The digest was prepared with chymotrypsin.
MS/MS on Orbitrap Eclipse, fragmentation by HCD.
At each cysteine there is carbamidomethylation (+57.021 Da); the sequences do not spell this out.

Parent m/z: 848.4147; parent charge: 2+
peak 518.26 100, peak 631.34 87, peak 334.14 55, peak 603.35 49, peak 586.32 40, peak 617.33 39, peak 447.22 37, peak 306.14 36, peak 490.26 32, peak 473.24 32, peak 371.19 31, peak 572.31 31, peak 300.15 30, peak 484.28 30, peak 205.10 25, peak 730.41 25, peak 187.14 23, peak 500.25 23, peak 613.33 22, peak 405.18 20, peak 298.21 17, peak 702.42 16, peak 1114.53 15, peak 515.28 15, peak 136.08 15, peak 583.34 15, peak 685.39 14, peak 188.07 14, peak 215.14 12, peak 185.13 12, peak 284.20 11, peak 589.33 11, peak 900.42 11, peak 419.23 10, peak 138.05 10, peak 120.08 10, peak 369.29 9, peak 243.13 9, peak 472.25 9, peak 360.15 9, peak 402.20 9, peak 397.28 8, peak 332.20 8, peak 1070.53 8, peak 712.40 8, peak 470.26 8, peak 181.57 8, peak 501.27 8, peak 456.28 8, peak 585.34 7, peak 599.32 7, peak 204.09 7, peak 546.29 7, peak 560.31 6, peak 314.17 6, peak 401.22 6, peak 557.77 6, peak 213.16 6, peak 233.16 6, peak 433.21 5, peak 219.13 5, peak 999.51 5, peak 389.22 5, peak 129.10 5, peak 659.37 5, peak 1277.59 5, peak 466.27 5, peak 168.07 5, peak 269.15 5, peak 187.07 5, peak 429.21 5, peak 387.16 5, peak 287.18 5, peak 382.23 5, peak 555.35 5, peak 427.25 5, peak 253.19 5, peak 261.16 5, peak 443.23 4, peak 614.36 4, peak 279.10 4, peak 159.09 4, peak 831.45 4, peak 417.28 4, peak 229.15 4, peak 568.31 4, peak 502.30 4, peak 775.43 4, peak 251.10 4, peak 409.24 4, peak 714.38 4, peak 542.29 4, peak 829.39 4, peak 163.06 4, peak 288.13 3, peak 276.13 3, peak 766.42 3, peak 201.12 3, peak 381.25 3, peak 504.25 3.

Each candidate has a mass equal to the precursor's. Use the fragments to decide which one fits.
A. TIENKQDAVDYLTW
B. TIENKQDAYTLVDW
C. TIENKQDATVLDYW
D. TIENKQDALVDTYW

Which one? A, TIENKQDAVDYLTW. How many b and y ions does each candidate match? 10 for A, 5 for B, 5 for C and 5 for D.

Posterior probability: 0.99
Matched peaks:
mz,ion
586.32,b(5)
306.14,y(2)
205.10,y(1)
187.14,a(2)
1114.53,b(10)
136.08,immonium Y
215.14,b(2)
419.23,y(3)
401.22,y(3)-H2O
557.77,b(10)++
999.51,b(9)
1277.59,b(11)
159.09,immonium W
568.31,b(5)-H2O
714.38,b(6)
288.13,y(2)-H2O